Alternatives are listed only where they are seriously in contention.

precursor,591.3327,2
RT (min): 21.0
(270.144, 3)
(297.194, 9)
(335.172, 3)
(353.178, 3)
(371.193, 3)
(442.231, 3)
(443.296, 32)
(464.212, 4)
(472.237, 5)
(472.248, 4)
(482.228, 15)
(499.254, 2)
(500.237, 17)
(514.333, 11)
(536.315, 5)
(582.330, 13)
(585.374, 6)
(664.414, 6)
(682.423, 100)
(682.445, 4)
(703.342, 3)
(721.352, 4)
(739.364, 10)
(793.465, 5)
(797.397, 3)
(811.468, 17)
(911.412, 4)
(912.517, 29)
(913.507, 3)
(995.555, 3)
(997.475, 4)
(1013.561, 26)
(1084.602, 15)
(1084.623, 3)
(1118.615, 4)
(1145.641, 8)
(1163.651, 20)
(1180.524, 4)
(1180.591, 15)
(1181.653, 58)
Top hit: PATTEPAAPAKK (near certain)
PTMs: none
Chemical formula: C52H88N14O17
Mass error: +4.8 ppm
Share of listed intensity explained: 78%
Cleavages seen: 8 of 11
Protein: DUF1573 domain-containing protein (D1632_06425, A0A3M7LBB2)
Location: 130-141
Species: Chryseobacterium nematophagum
Measured neutral mass: 1180.651 Da
Cleavage: one end was not made by the enzyme
Order taken from the database: P9-K12
Interpreted peaks: 682.423 -> y7 | 1181.653 -> p | 443.296 -> y4 | 912.517 -> y9 | 1013.561 -> y10 | 500.237 -> b5 | 811.468 -> y8 | 482.228 -> b5-H2O | 1084.602 -> y11 | 582.330 -> p-H2O++ | 514.333 -> y5 | 739.364 -> b8 | 297.194 -> internal-PAK | 585.374 -> y6 | 793.465 -> y8-H2O | 721.352 -> b8-H2O | 353.178 -> b4-H2O | 995.555 -> y10-H2O | 371.193 -> b4 | 270.144 -> b3

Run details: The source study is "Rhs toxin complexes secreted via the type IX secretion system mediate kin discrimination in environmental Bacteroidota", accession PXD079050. The sample was taken from Chryseobacterium nematophagum. Sample conditions: material: culture supernatant (secreted proteins); time: overnight culture; extract: TCA precipitation. Protease for the digest: trypsin. Tandem mass spectra were obtained on timsTOF HT.